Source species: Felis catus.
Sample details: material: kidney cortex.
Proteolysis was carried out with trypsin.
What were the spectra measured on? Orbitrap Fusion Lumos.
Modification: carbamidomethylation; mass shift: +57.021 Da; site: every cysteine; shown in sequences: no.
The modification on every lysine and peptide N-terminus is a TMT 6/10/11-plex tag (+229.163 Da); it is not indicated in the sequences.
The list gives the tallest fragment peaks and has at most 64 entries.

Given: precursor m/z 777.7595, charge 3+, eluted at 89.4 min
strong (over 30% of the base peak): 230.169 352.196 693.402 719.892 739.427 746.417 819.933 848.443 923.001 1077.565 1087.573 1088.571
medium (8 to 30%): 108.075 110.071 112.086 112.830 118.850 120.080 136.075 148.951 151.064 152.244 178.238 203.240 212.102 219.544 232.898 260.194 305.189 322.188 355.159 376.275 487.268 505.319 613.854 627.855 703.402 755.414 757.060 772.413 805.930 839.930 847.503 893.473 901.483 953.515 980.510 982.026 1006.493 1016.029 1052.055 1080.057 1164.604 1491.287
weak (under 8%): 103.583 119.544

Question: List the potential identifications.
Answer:
1. AADRLPNLSSPSAEGPLGPPR | secure, 99%

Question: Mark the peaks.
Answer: 112.086 (imm R-NH3), 212.102 (PN internal), 230.169 (whole tag), 322.188 (b4²⁺), 352.196 (y3-NH3), 355.159 (AEGP internal), 487.268 (b3), 627.855 (b10²⁺), 693.402 (y7), 719.892 (b12²⁺), 739.427 (b5-NH3), 746.417 (b13-H2O²⁺), 755.414 (b13²⁺), 819.933 (b14²⁺), 839.930 (b15-NH3²⁺), 848.443 (b15²⁺), 893.473 (y9), 923.001 (y18²⁺), 953.515 (b17²⁺), 980.510 (y10), 982.026 (b18²⁺), 1016.029 (y20²⁺), 1077.565 (y11), 1164.604 (y12)

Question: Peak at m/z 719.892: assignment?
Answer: The annotation at m/z 719.892 is b12²⁺, which stands for the first 12 residues (AADRLPNLSSPS), charge 2+.

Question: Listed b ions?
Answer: b3, b4, b10, b12, b13, b14, b15, b17 and b18.

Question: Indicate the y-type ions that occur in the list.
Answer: y7, y9, y10, y11, y12, y18 and y20.

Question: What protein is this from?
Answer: Target of myb1 membrane trafficking protein (TOM1, A0ABI7Z3R3), residues 471 to 491.